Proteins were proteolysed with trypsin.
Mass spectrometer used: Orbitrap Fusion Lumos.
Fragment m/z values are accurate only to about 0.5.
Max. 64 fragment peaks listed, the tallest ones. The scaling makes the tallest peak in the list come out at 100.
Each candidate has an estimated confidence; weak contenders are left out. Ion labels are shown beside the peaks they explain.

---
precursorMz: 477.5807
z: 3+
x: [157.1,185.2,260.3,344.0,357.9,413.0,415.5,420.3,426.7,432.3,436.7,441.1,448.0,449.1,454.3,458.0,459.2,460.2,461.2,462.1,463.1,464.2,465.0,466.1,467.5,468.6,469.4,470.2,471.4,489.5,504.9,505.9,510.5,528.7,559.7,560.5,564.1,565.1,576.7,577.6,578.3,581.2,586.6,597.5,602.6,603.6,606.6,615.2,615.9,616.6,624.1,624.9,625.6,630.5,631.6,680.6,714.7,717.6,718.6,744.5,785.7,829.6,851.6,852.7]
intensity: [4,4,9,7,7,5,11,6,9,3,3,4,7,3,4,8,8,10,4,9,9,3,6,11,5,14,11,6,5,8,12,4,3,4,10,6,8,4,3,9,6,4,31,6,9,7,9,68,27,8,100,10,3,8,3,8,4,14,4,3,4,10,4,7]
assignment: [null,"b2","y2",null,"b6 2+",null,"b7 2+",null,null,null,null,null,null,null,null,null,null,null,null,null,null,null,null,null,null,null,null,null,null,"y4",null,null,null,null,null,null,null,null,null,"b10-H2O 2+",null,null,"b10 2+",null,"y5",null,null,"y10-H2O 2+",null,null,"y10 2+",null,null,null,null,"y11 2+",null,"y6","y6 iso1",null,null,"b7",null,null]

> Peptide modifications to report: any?
No, none.

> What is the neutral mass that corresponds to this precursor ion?
Multiplying (m/z − 1.00728) by 3 gives a neutral mass of 1429.720 Da.

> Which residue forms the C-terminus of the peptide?
It is lysine (K).

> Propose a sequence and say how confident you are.
* ALQHYTDLNDIK	0.99

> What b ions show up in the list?
b2, b6, b7 and b10.

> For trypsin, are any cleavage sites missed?
None.